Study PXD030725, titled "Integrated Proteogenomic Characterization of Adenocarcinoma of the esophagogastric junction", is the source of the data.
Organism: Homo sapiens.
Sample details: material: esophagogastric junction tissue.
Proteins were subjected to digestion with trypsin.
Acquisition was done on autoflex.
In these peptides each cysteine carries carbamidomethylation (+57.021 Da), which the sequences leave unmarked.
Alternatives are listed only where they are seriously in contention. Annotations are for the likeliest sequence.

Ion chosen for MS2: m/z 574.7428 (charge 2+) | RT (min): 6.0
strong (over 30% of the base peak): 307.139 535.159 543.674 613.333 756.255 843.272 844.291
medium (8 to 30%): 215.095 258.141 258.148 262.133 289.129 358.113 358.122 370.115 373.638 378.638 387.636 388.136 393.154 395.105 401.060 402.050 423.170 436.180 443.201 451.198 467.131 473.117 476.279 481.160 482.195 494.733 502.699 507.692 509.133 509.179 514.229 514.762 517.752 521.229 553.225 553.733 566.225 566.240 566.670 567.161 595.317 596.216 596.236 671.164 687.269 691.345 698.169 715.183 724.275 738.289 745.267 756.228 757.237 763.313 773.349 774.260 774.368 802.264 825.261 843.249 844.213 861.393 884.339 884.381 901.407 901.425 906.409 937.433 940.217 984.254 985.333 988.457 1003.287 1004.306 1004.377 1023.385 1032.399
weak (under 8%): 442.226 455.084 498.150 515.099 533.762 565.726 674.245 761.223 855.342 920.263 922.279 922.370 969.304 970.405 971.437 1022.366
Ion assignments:
ion	m/z
y2-18	258.148
b3-18	358.122
b6-18^2	378.638
b6^2	387.636
y4	476.279
y8^2	494.733
prec-17^2	566.225
y5-18	595.317
y5	613.333
b6-18	756.255
b6-17	757.237
y6	773.349
b6	774.260
y7-17	884.381
y7	901.425
y8-17	971.437
b8-17	985.333
y8	988.457
Best match: CSQCHTVEK (confident)
Share of listed intensity explained: 24%
Organism: Homo sapiens
Precursor neutral mass: 1147.471 Da